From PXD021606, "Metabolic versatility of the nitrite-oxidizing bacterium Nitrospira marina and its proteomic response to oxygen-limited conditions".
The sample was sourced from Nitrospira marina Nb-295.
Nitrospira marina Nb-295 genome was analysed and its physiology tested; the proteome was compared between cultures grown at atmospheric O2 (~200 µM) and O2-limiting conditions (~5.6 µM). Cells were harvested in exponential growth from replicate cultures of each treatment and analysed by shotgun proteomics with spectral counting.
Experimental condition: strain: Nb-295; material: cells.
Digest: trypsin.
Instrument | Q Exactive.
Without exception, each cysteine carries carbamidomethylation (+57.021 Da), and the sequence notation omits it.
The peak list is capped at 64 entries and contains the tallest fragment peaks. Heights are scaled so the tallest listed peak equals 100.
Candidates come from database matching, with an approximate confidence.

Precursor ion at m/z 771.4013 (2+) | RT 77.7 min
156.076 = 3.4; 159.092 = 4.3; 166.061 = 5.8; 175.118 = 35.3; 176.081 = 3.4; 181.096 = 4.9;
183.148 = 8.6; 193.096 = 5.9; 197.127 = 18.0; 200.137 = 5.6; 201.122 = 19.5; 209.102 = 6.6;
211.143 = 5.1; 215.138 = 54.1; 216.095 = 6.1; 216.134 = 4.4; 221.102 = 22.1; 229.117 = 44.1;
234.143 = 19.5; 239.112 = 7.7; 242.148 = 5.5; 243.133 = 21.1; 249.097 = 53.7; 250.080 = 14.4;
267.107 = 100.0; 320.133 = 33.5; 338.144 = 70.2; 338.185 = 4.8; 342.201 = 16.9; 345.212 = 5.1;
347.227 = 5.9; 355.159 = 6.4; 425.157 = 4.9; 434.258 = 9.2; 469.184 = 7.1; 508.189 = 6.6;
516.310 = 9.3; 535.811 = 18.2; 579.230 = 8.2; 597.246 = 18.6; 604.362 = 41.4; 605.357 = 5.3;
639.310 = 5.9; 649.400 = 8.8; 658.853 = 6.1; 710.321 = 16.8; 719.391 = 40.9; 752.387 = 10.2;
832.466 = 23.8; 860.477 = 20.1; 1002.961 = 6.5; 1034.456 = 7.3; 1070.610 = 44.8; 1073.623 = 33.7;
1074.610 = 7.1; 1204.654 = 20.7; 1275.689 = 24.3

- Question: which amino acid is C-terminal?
  Lysine, i.e. K.

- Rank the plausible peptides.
  EHAMGAILN(deam)GLSLSK - 99%

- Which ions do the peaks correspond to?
  201.122 [int(LS)], 209.102 [int(HA)], 216.134 [y(2)-H2O], 229.117 [int(LN(deam))], 234.143 [y(2)], 239.112 [a(2)], 242.148 [int(GAI)], 249.097 [b(2)-H2O], 267.107 [b(2)], 320.133 [b(3)-H2O], 338.144 [b(3)], 342.201 [int(ILN(deam))], 347.227 [y(3)], 434.258 [y(4)], 469.184 [b(4)], 508.189 [b(5)-H2O], 579.230 [b(6)-H2O], 597.246 [b(6)], 604.362 [y(6)], 710.321 [b(7)], 719.391 [y(7)], 832.466 [y(8)], 1073.623 [y(11)], 1204.654 [y(12)], 1275.689 [y(13)]

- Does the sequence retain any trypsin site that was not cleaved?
  Count: 0.